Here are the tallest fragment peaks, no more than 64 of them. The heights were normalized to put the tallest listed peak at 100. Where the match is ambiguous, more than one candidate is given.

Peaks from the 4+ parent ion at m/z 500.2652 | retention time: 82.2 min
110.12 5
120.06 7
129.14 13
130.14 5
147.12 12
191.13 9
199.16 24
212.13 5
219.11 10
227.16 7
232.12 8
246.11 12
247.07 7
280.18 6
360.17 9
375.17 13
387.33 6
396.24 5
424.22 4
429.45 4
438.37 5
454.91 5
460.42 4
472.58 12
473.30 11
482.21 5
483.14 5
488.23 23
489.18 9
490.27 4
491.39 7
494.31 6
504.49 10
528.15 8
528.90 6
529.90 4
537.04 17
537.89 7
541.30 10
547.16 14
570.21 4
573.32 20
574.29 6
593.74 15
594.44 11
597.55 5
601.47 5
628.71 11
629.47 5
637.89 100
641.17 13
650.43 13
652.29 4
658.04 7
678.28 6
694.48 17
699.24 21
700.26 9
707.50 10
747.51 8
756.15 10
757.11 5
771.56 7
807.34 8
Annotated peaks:
y(1) 147.12
y(2) 246.11
y(6) 678.28
y(7) 807.34
y(8)^2 472.58
y(10)^2 593.74
y(11)^2 650.43
y(12)^2 707.50
y(13)^2 756.15
y(13)^3 504.49
b(4) 488.23
b(6) 699.24
y(3) or b(3) 375.17
y(9)-18^2 or b(9)^2 528.15
immonium H 110.12
b(4) 13C 489.18
b(6) 13C 700.26
Putative IDs:
1. KM(ox)VLPNLLEHETMAEVK (99%)
Molecular formula: C87H148N22O27S2
Theoretical neutral mass: 1997.0326 Da
Error: -0.4 ppm
Intensity explained: 29%
From protein: Secreted frizzled-related protein 1 (Sfrp1, Q8C4U3)
Residues: 75-91
Measured neutral mass: 1997.032 Da

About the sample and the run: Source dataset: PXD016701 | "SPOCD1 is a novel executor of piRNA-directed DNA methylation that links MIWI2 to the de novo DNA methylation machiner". Sample origin: Mus musculus. Recorded for this sample: material: foetal testis; time: embryonic day 16.5; genotype: Spocd1 HA-tagged (Spocd1HA/+); treatment: benzonase; extract: anti-HA immunoprecipitation. Protease: trypsin. Recorded with HCD fragmentation (instrument: Orbitrap Fusion Lumos). Low-resolution MS/MS; allow 0.5 m/z on fragment masses.